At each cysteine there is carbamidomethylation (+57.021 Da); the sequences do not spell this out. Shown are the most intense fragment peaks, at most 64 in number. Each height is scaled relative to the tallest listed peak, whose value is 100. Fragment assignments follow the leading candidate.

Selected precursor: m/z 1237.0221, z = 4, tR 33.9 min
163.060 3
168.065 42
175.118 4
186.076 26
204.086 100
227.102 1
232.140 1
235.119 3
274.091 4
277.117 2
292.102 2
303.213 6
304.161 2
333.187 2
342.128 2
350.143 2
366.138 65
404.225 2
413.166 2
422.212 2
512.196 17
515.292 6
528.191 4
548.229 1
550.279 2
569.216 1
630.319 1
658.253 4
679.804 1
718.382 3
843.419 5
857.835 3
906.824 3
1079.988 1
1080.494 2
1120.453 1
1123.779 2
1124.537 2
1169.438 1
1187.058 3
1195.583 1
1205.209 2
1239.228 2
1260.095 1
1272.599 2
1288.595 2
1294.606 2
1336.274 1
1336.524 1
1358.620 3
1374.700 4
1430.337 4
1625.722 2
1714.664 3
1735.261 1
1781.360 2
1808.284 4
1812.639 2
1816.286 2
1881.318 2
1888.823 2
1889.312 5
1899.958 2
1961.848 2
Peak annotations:
| m/z | ion |
|---|---|
| 175.12 | y1 |
| 232.14 | y2 |
| 333.19 | y3 |
| 404.23 | y4 |
| 718.38 | y7 |
| 1195.58 | y11 |
| 168.07 | HexNAc-2H2O oxonium |
| 186.08 | HexNAc-H2O oxonium |
| 204.09 | HexNAc oxonium |
| 274.09 | NeuAc-H2O oxonium |
| 292.10 | NeuAc oxonium |
| 366.14 | HexHexNAc oxonium |
| 512.20 | HexHexNAcFuc oxonium |
| 528.19 | Hex2HexNAc oxonium |
| 1187.06 | Y1^2+ |
| 1260.10 | Y1+Fuc^2+ |
| 1288.60 | Y2^2+ |
Best candidate: ITPNNNGTYACFVSNLATGR carrying about 2774 Da of N-glycan of unsettled composition, taking the precursor as the M+1 isotope peak
Est. probability: 90%
Observed mass: 4944.059 Da

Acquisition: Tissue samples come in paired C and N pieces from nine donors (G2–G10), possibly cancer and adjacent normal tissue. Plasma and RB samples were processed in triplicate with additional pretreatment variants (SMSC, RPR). Peptides were produced with trypsin as the protease. Fragment ions were generated by HCD.